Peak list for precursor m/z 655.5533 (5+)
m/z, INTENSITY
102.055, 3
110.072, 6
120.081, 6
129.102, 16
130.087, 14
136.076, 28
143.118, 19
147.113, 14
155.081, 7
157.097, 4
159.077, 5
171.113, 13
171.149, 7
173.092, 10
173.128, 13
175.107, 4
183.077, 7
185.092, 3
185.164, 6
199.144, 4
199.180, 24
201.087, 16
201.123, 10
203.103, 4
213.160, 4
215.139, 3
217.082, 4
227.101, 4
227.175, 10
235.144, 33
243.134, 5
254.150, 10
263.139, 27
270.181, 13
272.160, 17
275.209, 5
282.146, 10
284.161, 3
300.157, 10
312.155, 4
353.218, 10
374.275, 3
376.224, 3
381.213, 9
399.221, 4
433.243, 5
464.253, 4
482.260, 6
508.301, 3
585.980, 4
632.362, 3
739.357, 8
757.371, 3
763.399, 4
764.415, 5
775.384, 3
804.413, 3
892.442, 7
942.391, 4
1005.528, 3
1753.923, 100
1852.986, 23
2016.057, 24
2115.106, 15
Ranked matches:
  EAVVTTSSLTGIVYVPEHFIDEIRNEVKK (confidence 99%)
PTMs: none
Molecular formula: C147H237N37O47
Theoretical neutral mass: 3272.7293 Da
Protein's organism: Bacillus subtilis
What each peak is: 102.055: a1; 110.072: Imm-H; 120.081: Imm-F; 129.102: y1-H2O; 130.087: y1-NH3; 136.076: Imm-Y; 143.118: int(AV-CO); 147.113: y1; 159.077: int(TG); 171.113: int(AV); 171.149: int(VV-CO); 173.092: a2; 173.128: int(VT-CO); 175.107: int(TT-CO); 183.077: b2-H2O; 185.092: int(TT-H2O); 185.164: int(IV-CO); 199.144: int(VV); 201.087: b2; 201.123: int(VT); 203.103: int(TT); 213.160: int(IV); 215.139: int(LT); 227.101: int(PE); 235.144: int(VY-CO); 243.134: int(EI); 263.139: int(VY); 270.181: int(AVV); 272.160: a3; 275.209: y2; 282.146: b3-H2O; 300.157: b3; 374.275: y3; 376.224: int(IVY); 381.213: b4-H2O; 399.221: b4; 433.243: int(GIVY); 464.253: y11^3+; 482.260: b5-H2O; 508.301: y8^2+; 757.371: b8-H2O; 764.415: y12^2+; 775.384: b8; 1753.923: y14; 1852.986: y15; 2016.057: y16; 2115.106: y17

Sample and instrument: The material is from Bacillus subtilis subsp. subtilis str. 168. Experimental condition: strain: 168. Protein digestion was performed with trypsin. The spectra were recorded on Q Exactive.